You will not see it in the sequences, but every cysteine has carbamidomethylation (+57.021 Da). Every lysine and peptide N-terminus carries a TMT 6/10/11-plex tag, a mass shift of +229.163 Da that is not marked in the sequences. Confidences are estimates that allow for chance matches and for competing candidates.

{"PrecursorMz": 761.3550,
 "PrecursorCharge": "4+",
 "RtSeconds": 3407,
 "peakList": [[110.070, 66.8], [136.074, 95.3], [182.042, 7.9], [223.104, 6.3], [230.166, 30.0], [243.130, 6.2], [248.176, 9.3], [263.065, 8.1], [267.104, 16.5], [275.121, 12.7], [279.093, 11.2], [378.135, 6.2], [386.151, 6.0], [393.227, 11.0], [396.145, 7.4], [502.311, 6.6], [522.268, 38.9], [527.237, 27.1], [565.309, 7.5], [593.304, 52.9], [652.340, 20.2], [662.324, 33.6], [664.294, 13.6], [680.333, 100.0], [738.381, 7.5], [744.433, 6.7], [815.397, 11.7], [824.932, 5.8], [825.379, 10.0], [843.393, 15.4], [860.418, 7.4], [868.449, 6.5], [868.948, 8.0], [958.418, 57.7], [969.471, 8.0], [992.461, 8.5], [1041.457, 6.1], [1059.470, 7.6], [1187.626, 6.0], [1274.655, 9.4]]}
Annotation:
527.24  y4
664.29  y5 +H
992.46  y8 +SLQ
824.93  y12++
868.45  y13++ +S
969.47  y15++ +SD
393.23  b1 +Y
522.27  b2 +E
593.30  b3 +A
680.33  b4 +S
843.39  b5 +Y
958.42  b6 +D
243.13  y2-H2O
662.32  b4-H2O
825.38  b5-H2O
1041.46  b7-CH4SO
565.31  a3
652.34  a4
815.40  a5
263.07  internal DM[+15.9949]
267.10  internal HE
275.12  internal HH
279.09  internal YD
378.14  internal HEE-H2O
396.15  internal HEE
502.31  internal SGK
110.07  Imm-H
136.07  Imm-Y
230.17  cleaved tag
868.95  y13++ M+1
Candidate: YEASYDM[+15.9949]SDSGKLESLQHHEEL
Estimated confidence: secure, 99%
Modified residues: oxidation on M7
Calculated monoisotopic mass: 3041.4330 Da
Precursor mass error: -13.8 ppm
Matched intensity: 91%
Taxon: Mus musculus
Precursor neutral mass: 3041.391 Da

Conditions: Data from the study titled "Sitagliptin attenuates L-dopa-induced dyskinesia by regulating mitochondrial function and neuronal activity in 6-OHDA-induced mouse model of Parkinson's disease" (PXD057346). Source species: Mus musculus. Recorded for this sample: run type: fraction series; material: striatum; mixed conditions: vehicle + L-dopa and sitagliptin + L-dopa; fraction: fraction 05. The protease here was trypsin. Precursors were fragmented using HCD; instrument: Orbitrap Exploris 240.